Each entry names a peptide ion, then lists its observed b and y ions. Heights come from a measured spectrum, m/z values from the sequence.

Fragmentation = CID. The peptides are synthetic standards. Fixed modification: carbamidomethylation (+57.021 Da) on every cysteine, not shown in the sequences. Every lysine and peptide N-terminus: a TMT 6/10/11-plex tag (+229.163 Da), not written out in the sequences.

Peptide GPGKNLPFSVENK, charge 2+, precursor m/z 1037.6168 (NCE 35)
376.276,0.19 <y(1)> | 441.266,0.02 <b(3)> | 490.319,0.43 <y(2)> | 513.329,0.04 <b(6)(2+)> |
561.855,0.01 <b(7)(2+)> | 619.361,0.29 <y(3)> | 635.390,0.06 <b(8)(2+)> | 678.906,0.10 <b(9)(2+)> |
718.430,0.14 <y(4)> | 728.440,0.03 <b(10)(2+)> | 792.961,0.18 <b(11)(2+)> | 798.524,0.30 <b(4)> |
805.462,0.36 <y(5)> | 817.488,0.06 <y(10)(2+)> | 849.983,0.21 <b(12)(2+)> | 894.525,0.89 <y(12)(2+)> |
912.567,0.85 <b(5)> | 952.530,0.18 <y(6)> | 1025.651,0.59 <b(6)> | 1049.583,1.00 <y(7)> |
1122.703,0.04 <b(7)> | 1162.667,0.22 <y(8)> | 1269.772,0.23 <b(8)> | 1276.710,0.29 <y(9)> |
1356.804,0.14 <b(9)> | 1455.872,0.21 <b(10)> | 1584.915,0.38 <b(11)> | 1633.968,0.07 <y(10)> |
1690.989,0.03 <y(11)> | 1698.958,0.20 <b(12)> | 1788.042,0.08 <y(12)>

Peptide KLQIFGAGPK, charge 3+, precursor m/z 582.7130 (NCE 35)
237.168,0.04 <y(2)(2+)> | 265.679,0.01 <y(3)(2+)> | 294.218,0.08 <b(1)(2+)> | 350.760,0.13 <b(2)(2+)> |
376.276,0.17 <y(1)> | 403.242,0.02 <y(6)(2+)> | 414.789,1.00 <b(3)(2+)> | 471.331,0.91 <b(4)(2+)> |
473.328,0.46 <y(2)> | 523.813,0.02 <y(8)(2+)> | 530.350,0.73 <y(3)> | 544.865,0.98 <b(5)(2+)> |
573.376,0.45 <b(6)(2+)> | 587.428,0.03 <b(1)> | 601.387,0.18 <y(4)> | 608.895,0.80 <b(7)(2+)> |
637.405,0.68 <b(8)(2+)> | 658.409,0.66 <y(5)> | 685.932,0.03 <b(9)(2+)> | 700.512,0.04 <b(2)> |
805.477,0.52 <y(6)> | 828.571,0.07 <b(3)> | 918.561,0.14 <y(7)> | 941.655,0.06 <b(4)> |
1046.620,0.03 <y(8)> | 1088.723,0.02 <b(5)> | 1145.745,0.01 <b(6)> | 1159.704,0.03 <y(9)> |
1216.782,0.03 <b(7)> | 1273.803,0.03 <b(8)>

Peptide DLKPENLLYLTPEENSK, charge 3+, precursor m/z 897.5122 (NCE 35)
345.197,0.02 <b(1)> | 376.276,0.03 <y(1)> | 408.273,0.02 <b(3)(2+)> | 458.281,0.02 <b(2)> |
463.308,0.04 <y(2)> | 466.748,0.10 <y(6)(2+)> | 517.272,0.03 <y(7)(2+)> | 521.321,0.06 <b(5)(2+)> |
577.351,0.08 <y(3)> | 578.342,0.09 <b(6)(2+)> | 634.884,0.24 <b(7)(2+)> | 691.426,0.46 <b(8)(2+)> |
706.393,0.08 <y(4)> | 772.958,0.66 <b(9)(2+)> | 815.539,0.08 <b(3)> | 829.500,0.59 <b(10)(2+)> |
835.436,0.05 <y(5)> | 880.024,0.63 <b(11)(2+)> | 932.489,1.00 <y(6)> | 993.072,0.02 <b(13)(2+)> |
1033.536,0.33 <y(7)> | 1057.593,0.06 <b(14)(2+)> | 1114.614,0.02 <b(15)(2+)> | 1117.128,0.01 <y(15)(2+)> |
1146.620,0.17 <y(8)> | 1158.130,0.02 <b(16)(2+)> | 1173.670,0.04 <y(16)(2+)> | 1268.761,0.04 <b(7)> |
1309.684,0.13 <y(9)> | 1381.846,0.05 <b(8)> | 1422.768,0.03 <y(10)> | 1544.909,0.03 <b(9)> |
1657.993,0.03 <b(10)> | 1759.041,0.05 <b(11)> | 1875.990,0.01 <y(14)>